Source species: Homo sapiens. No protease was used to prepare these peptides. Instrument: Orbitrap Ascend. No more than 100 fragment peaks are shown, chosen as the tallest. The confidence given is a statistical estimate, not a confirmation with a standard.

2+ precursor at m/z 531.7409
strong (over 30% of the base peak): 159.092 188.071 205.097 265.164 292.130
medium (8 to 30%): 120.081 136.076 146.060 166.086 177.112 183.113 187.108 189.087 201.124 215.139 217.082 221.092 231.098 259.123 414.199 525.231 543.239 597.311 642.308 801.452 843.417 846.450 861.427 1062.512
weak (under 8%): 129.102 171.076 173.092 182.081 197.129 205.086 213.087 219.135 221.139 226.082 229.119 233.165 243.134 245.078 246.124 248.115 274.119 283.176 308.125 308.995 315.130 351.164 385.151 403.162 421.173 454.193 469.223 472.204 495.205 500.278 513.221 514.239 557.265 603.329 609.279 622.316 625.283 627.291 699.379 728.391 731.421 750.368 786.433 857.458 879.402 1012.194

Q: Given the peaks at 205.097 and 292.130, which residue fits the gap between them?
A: Gap: 87.033 | Match: serine (S) | Residue mass: 87.032

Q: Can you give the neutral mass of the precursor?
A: Multiplying (m/z − 1.00728) by 2 gives a neutral mass of 1061.467 Da.

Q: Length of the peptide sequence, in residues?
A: 9 amino acid residues.

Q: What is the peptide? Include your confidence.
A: EVENAVESW - 99%

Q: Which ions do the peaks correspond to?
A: {"imm. W": 159.092, "a2": 201.124, "y1": 205.097, "b2": 229.119, "y2-H2O": 274.119, "y2": 292.130, "int ENA": 315.130, "y3-H2O": 403.162, "int VENA": 414.199, "y3": 421.173, "b4-H2O": 454.193, "b4": 472.204, "b5-H2O": 525.231, "b5": 543.239, "b6-NH3": 625.283, "b6": 642.308}